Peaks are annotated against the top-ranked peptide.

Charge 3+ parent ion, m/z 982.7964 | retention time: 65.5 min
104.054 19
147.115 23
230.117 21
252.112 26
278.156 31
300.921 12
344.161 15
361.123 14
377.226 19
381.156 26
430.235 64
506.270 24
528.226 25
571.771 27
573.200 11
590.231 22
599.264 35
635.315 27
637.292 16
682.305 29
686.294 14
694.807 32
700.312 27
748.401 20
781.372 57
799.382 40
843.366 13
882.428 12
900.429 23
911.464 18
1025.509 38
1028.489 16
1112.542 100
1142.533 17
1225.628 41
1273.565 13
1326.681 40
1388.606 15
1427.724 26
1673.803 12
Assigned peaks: 104.054 = imm M; 147.115 = y1; 230.117 = internal TQ; 252.112 = b2; 278.156 = y2; 344.161 = internal TQN; 361.123 = internal NMD; 377.226 = y3; 381.156 = b3; 430.235 = internal TVTQ; 506.270 = y4; 528.226 = b4; 571.771 = b10 2+; 599.264 = b5; 635.315 = y5; 637.292 = b11 2+; 682.305 = b6-H2O; 686.294 = b12-NH3 2+; 694.807 = b12 2+; 700.312 = b6; 748.401 = y6; 781.372 = b7-H2O; 799.382 = b7; 882.428 = b8-H2O; 900.429 = b8; 911.464 = y7; 1025.509 = y8; 1028.489 = b9; 1112.542 = y9; 1142.533 = b10; 1225.628 = y10; 1326.681 = y11; 1388.606 = b12; 1427.724 = y12; 1673.803 = y14
Top hit: (cam)-GHEFATVTQNMDMTTLSNYLEEVMK [60%]; alternatively GH(cam)EFATVTQNMDMTTLSNYLEEVMK [15%]
Same sequence; the site is what is uncertain.
Measured neutral mass: 2945.367 Da

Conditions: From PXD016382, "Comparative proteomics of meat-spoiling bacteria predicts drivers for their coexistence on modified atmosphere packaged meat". Experimental condition: material: bacterial cells; medium: meat simulation medium; time: exponential growth phase. The proteins had been digested by trypsin. Setup: Q Exactive HF-X, HCD.